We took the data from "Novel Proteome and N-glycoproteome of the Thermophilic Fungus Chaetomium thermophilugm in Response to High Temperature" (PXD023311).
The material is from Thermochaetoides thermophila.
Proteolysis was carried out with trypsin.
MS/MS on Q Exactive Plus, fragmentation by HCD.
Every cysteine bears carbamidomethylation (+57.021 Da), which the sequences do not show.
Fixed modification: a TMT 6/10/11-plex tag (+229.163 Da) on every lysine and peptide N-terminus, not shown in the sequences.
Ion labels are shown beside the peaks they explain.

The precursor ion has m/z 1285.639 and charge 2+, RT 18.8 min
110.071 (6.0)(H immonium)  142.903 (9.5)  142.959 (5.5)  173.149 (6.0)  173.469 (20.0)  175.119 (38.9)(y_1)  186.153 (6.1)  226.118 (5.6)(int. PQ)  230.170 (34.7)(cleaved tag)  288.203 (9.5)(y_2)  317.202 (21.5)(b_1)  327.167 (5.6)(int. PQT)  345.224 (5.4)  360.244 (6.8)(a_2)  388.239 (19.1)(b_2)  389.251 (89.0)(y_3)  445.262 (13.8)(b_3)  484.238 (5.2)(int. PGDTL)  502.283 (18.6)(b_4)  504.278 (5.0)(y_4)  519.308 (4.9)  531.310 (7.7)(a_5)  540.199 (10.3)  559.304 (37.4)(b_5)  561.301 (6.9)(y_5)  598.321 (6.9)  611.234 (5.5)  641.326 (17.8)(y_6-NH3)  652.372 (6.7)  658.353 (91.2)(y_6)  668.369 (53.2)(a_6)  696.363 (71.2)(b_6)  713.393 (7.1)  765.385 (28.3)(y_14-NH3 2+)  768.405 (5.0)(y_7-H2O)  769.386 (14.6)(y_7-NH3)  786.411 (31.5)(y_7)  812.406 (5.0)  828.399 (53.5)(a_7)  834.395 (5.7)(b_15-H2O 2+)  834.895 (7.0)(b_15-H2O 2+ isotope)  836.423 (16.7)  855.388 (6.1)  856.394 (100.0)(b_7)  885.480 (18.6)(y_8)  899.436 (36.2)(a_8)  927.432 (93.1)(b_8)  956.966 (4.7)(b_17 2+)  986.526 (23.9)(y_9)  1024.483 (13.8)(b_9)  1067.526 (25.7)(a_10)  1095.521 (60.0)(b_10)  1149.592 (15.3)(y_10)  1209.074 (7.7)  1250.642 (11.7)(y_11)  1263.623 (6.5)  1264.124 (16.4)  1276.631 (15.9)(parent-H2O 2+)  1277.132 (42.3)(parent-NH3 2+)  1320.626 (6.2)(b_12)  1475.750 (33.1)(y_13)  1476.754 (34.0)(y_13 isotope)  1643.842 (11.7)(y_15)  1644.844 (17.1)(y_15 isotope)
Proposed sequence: SAGGGHCAPAPQTYTVQPGDTLR (prob. 99%)
Theoretical neutral mass: 2569.2546 Da
Matched intensity: 89%
Cleavages seen: 21 of 22
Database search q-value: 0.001
Protein: LysM domain-containing protein (CTHT_0025200, G0S5W8)
Position in protein: 208-230
Protein's organism: Chaetomium thermophilum
Neutral mass: 2569.263 Da
Order not fixed by the main ion series: P11-Q12